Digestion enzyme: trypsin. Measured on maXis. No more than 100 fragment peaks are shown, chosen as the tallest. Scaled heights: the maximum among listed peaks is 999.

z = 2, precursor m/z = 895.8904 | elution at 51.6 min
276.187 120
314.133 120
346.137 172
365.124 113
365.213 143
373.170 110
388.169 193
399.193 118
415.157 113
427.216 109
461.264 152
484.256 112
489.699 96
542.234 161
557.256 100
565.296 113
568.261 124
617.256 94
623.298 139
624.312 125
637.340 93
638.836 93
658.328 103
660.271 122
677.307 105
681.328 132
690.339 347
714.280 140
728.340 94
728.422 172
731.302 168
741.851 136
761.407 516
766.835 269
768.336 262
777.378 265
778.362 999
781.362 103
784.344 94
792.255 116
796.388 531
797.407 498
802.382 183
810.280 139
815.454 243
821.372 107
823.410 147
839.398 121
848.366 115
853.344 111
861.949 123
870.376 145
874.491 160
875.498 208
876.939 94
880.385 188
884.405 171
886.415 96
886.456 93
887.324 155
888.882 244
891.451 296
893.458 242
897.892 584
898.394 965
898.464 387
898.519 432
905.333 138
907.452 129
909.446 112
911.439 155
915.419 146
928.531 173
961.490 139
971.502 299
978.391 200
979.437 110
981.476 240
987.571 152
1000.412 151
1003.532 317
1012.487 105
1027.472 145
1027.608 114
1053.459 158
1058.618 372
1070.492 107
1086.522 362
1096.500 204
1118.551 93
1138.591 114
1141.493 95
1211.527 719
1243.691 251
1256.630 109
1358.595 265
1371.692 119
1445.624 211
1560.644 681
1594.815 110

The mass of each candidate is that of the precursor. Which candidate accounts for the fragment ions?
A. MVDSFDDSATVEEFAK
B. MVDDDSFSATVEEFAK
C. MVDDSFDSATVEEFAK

A fits best. Counting the matched b and y ions gives 10 for A, 7 for B and 8 for C.

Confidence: 0.99
Marked peaks:
  365.213 y3
  623.298 y5
  823.410 y7
  981.476 y9
  1096.500 y10
  1211.527 y11
  1358.595 y12
  1445.624 y13
  1560.644 y14
  346.137 b3
  810.280 b7
  415.157 b4-H2O